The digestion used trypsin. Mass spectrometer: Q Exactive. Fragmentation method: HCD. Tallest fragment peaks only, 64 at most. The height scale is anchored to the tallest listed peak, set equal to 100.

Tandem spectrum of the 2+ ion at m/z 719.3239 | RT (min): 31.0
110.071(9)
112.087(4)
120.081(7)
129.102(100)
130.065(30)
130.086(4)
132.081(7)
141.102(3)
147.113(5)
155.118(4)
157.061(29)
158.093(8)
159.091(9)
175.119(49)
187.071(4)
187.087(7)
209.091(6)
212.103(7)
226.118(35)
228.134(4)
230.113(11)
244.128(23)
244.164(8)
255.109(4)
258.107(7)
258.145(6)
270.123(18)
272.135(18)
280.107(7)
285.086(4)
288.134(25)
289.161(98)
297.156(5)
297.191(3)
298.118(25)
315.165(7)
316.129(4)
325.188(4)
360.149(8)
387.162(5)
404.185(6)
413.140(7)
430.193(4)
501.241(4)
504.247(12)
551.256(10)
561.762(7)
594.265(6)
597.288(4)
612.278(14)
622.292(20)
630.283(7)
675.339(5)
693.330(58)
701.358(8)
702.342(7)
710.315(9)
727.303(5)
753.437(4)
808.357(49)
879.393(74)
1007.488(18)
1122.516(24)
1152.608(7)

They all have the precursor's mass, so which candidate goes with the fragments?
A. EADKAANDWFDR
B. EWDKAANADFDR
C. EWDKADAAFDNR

C fits best.

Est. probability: 0.99
Fragment annotation: imm. R-NH3 (112.087), imm. F (120.081), y1-NH3 (158.093), imm. W (159.091), y1 (175.119), int. AD (187.071), int. DK (244.128), int. ADA (258.107), y2-NH3 (272.135), a2 (288.134), y2 (289.161), b2-H2O (298.118), int. DKA (315.165), b2 (316.129), y3-NH3 (387.162), y3 (404.185), int. DKAD (430.193), int. WDKA (501.241), y9^2 (504.247), y4 (551.256), y10^2 (561.762), b5-H2O (612.278), y5 (622.292), b5 (630.283), y6 (693.330), p-H2O^2 (710.315), b6-H2O (727.303), y7 (808.357), y8 (879.393), y9 (1007.488), y10 (1122.516)